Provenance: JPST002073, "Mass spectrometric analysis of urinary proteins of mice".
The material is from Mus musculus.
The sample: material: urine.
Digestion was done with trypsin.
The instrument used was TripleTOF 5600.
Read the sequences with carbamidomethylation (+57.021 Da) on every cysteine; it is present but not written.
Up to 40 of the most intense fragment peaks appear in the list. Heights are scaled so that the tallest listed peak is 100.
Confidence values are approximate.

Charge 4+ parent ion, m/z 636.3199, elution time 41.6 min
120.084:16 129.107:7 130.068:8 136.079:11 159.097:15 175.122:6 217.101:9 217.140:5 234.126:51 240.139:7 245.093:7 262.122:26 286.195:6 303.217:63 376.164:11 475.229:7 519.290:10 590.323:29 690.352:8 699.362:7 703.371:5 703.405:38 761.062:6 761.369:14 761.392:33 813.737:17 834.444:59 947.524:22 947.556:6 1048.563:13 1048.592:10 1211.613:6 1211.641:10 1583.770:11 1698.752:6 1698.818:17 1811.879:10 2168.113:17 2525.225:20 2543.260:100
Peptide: NFNVEKINGEWYTIMLATDKR (prob. 99%)
Matched intensity: 55%
Bond coverage: 14 of 20
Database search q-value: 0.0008
From protein: Major urinary protein 20 (Mup20, Q5FW60)
Location: 28-48
Species: Mus musculus
Observed mass: 2541.250 Da
Order not shown by the fragments: N1-F2, E5-N8, G9-E10, T18-D19
Fragment ions:
m/z 303.217: y2
m/z 834.444: y7
m/z 234.126: a2
m/z 703.405: y6
m/z 590.323: y5
m/z 262.122: b2
m/z 947.524: y8
m/z 120.084: F immonium
m/z 1583.770: y13
m/z 376.164: b3
m/z 1048.592: y9
m/z 519.290: y4
m/z 1211.641: y10
m/z 690.352: y11-H2O^2+
m/z 245.093: b2-NH3
m/z 699.362: y11^2+
m/z 475.229: b4
m/z 761.062: y19^3+
m/z 175.122: y1